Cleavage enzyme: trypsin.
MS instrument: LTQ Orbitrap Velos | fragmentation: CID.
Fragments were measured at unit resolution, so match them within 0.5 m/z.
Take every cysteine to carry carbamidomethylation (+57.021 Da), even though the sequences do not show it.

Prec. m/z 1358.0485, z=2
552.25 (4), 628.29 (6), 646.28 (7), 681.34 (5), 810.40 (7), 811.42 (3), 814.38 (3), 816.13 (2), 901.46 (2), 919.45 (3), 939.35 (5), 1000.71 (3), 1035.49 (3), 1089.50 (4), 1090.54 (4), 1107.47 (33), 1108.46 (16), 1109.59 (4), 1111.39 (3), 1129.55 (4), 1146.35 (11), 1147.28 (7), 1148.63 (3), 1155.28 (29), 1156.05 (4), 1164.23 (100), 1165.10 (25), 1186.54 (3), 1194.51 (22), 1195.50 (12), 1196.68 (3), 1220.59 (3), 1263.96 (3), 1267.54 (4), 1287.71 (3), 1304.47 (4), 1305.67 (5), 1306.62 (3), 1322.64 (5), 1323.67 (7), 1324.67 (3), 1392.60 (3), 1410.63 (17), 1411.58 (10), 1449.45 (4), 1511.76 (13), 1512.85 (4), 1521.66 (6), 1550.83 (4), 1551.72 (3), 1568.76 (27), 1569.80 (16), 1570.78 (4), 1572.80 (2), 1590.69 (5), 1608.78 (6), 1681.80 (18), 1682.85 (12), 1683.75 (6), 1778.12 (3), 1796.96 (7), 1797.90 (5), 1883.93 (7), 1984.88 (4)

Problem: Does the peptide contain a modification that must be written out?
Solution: No, there is none to report.

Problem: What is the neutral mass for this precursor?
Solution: A neutral mass of 2714.082 Da follows from (m/z − 1.00728) × 2.

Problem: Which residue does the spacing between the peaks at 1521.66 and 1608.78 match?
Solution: Spacing 87.12 -> serine (S), residue mass 87.03.

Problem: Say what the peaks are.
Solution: y5 (552.25); y6 +E (681.34); y7 +E (810.40); y8 +E (939.35); y10 +PA (1107.47); y11 +S (1194.51); y12 +E (1323.67); y13 +S (1410.63); y14 +T (1511.76); y15 +G (1568.76); y16 +L (1681.80); y17 +D (1796.96); y18 +S (1883.93); y19 +T (1984.88); y23^2 (1164.23); b10 (919.45); b16 (1521.66); b17 +S (1608.78); y10-18 (1089.50); y15-18 (1550.83); y23-18^2 (1155.28); b9-18 (814.38); b10-18 (901.46); b12-18 (1129.55); b13-18 (1186.54); b14-18 (1287.71); b17-18 (1590.69); a7 (646.28); y7 iso1 (811.42); y10 iso1 (1108.46); y11 iso1 (1195.50); y12 iso1 (1324.67); y13 iso1 (1411.58); y14 iso1 (1512.85); y15 iso1 (1569.80); y16 iso1 (1682.85); y17 iso1 (1797.90)

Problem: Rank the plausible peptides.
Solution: GDSEPGMGTSDLGTSESPAEEETCSGK, 99%